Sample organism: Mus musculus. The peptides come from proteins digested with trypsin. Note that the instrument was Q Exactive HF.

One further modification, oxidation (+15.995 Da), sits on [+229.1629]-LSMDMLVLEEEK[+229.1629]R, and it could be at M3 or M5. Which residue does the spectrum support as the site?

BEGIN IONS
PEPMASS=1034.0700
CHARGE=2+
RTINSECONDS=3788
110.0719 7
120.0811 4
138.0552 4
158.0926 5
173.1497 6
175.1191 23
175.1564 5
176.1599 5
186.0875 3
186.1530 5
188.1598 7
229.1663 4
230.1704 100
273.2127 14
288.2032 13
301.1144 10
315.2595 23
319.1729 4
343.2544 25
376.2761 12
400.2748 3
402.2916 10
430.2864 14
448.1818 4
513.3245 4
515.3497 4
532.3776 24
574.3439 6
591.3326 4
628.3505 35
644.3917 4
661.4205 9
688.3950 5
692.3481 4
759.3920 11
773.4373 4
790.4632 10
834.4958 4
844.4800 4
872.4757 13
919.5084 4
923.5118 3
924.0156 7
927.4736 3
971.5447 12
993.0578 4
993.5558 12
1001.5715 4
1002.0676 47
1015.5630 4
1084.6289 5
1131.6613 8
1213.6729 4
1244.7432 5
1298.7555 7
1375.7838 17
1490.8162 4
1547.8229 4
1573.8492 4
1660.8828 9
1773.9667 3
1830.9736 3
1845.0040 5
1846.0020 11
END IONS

Localized to M3: [+229.1629]-LSM[+15.9949]DMLVLEEEK[+229.1629]R. What is seen for y9^2+ at 688.3950, b4 at 692.3481 and y9 at 1375.7838 fits M3 and does not fit M5.

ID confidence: 99%
Annotated peaks:
y1 +R 175.1191
y2 +K[+229.1629] 532.3776
y3 +E 661.4205
y4 +E 790.4632
y5 +E 919.5084
y7 +VL 1131.6613
y8 +L 1244.7432
y9 +M 1375.7838
y9^2+ 688.3950
y10 +D 1490.8162
b1 +[+229.1629]-L 343.2544
b2 +S 430.2864
b4 +M[+15.9949]D 692.3481
y1-NH3 158.0926
y2-NH3 515.3497
y3-NH3 644.3917
y4-NH3 773.4373
y6-NH3 1015.5630
y11-CH4SO 1573.8492
y12-CH4SO 1660.8828
b3-CH4SO 513.3245
b4-CH4SO 628.3505
b5-CH4SO 759.3920
b6-CH4SO 872.4757
b7-CH4SO 971.5447
b8-CH4SO 1084.6289
b9-CH4SO 1213.6729
a1 315.2595
a2 402.2916
p-CH4SO^2+ 1002.0676
tag ion 230.1704